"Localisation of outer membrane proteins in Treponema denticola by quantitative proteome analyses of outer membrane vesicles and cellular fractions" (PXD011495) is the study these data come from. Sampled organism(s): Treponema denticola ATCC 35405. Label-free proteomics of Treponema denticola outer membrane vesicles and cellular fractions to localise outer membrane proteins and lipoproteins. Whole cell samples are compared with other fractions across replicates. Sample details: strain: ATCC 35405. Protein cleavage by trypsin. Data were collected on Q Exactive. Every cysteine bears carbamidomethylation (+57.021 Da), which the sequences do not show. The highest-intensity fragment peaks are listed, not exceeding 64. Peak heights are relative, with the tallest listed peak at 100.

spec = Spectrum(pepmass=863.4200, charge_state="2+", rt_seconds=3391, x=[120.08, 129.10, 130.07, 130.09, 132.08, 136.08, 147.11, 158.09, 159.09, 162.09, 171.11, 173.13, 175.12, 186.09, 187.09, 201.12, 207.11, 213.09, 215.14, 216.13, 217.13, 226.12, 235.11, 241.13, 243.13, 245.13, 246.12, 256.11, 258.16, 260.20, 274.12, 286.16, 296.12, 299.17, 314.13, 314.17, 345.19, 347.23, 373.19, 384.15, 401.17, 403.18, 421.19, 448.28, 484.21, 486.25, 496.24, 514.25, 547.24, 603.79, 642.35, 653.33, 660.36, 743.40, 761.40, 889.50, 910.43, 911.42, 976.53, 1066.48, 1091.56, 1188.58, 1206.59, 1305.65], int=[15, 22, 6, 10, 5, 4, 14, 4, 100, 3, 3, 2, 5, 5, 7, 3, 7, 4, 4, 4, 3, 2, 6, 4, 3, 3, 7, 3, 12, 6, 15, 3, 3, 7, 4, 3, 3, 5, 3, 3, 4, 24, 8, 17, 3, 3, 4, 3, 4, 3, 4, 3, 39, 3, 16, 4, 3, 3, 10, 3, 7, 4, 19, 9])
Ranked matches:
  FSWVDDSKTPDTSLK [confident]
Mods: none | Elemental formula: C77H116N18O27 | Calculated mass: 1724.8257 Da | Share of listed intensity explained: 81% | Protein: Uncharacterized protein (TDE_2708, Q73J68)
Labelled peaks: y1 = 147.11, y2 = 260.20, y3 = 347.23, y4 = 448.28, y6 = 660.36, y7 = 761.40, y8 = 889.50, y9 = 976.53, y10 = 1091.56, y11 = 1206.59, y11++ = 603.79, y12 = 1305.65, y12++ = 653.33, b2 = 235.11, b3 = 421.19, b9 = 1066.48, y1-H2O = 129.10, y1-NH3 = 130.09, y6-H2O = 642.35, y7-H2O = 743.40, y11-H2O = 1188.58, b3-H2O = 403.18, a2 = 207.11, internal SL-CO = 173.13, internal SL = 201.12, internal PD = 213.09, internal SK = 216.13, internal SW-CO = 246.12, internal SW-H2O = 256.11, internal WV-CO = 258.16, internal SW = 274.12, internal WV = 286.16, internal TPD-H2O = 296.12, internal TPD = 314.13, internal SWV = 373.19, internal PDTSL = 514.25, imm F = 120.08, imm W = 159.09